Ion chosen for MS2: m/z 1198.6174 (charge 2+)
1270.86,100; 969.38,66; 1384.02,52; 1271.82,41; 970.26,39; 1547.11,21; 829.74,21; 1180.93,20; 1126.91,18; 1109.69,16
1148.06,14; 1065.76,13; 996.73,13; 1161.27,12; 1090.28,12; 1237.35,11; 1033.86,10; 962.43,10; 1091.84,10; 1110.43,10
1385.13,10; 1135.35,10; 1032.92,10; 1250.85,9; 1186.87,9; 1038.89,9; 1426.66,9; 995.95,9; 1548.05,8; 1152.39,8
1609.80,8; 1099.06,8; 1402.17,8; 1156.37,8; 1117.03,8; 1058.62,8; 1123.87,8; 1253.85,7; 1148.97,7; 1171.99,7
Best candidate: LFFSNQLYLPNETPTGLTNAR
Estimated confidence: tentative, 60%
Other contenders: n/a
Peak labels:
1270.86,100 = y12; 969.38,66 = unknown; 1384.02,52 = y13; 1271.82,41 = y12 isotope; 970.26,39 = unknown; 1547.11,21 = y14; 829.74,21 = y8; 1180.93,20 = unknown; 1126.91,18 = b9; 1109.69,16 = unknown
1148.06,14 = unknown; 1065.76,13 = unknown; 996.73,13 = b8-NH3; 1161.27,12 = unknown; 1090.28,12 = unknown; 1237.35,11 = unknown; 1033.86,10 = unknown; 962.43,10 = unknown; 1091.84,10 = unknown; 1110.43,10 = unknown
1385.13,10 = y13 isotope; 1135.35,10 = unknown; 1032.92,10 = unknown; 1250.85,9 = unknown; 1186.87,9 = unknown; 1038.89,9 = unknown; 1426.66,9 = unknown; 995.95,9 = unknown; 1548.05,8 = y14 isotope; 1152.39,8 = unknown
1609.80,8 = unknown; 1099.06,8 = unknown; 1402.17,8 = unknown; 1156.37,8 = unknown; 1117.03,8 = unknown; 1058.62,8 = unknown; 1123.87,8 = unknown; 1253.85,7 = y12-NH3; 1148.97,7 = unknown; 1171.99,7 = unknown

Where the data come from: Sample source (organism): Selaginella moellendorffii. The sample: run type: fraction series; material: green tissue; extract: native protein extract, size exclusion chromatography; fraction: SEC fraction 06. enzyme=trypsin. For these measurements the instrument was Orbitrap Fusion Lumos. Fragment tolerance: 0.5 m/z.